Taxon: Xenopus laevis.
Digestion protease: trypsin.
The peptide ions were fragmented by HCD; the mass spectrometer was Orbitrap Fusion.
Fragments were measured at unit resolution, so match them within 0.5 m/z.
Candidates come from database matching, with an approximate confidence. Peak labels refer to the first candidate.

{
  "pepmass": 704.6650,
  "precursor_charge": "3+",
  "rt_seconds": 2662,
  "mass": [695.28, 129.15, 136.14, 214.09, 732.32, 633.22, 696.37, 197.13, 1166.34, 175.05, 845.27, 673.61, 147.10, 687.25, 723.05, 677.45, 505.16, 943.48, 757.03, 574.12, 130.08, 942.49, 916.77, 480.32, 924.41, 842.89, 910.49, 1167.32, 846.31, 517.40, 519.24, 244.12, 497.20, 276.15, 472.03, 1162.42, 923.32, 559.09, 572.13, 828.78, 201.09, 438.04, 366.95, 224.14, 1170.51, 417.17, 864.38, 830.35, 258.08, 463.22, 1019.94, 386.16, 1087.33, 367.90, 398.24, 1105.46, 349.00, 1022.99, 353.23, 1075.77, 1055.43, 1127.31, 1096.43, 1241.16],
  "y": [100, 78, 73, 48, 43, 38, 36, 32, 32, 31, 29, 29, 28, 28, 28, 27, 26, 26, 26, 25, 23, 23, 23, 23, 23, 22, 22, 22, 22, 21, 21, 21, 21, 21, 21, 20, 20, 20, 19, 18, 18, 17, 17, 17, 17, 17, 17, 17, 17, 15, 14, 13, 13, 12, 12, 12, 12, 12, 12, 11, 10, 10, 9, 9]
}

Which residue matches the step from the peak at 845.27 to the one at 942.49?
The residue matching the gap of 97.22 is proline (P), residue mass 97.05.

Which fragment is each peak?
y1: 175.05
y4: 505.16
y5: 633.22
y6: 732.32
y7: 845.27
y8: 942.49
y8^2: 472.03
y9: 1105.46
y12^2: 757.03
b2: 201.09
b6^2: 349.00
b9: 1170.51
y2-H2O: 244.12
a5: 572.13
immonium Y: 136.14

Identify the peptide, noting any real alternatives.
EAM(ox)DHPYFYPIVKDQSR - 0.99

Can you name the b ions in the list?
b2, b6 and b9.

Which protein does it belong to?
Casein kinase II subunit alpha (csnk2a1, P28020), residues 317 to 333; it is shared, with other genes numbering 3.

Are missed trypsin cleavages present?
Yes, 1; the enzyme did not cut after K13.

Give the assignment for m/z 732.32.
m/z 732.32 corresponds to y6, i.e. the last 6 residues (VKDQSR), charge 1+.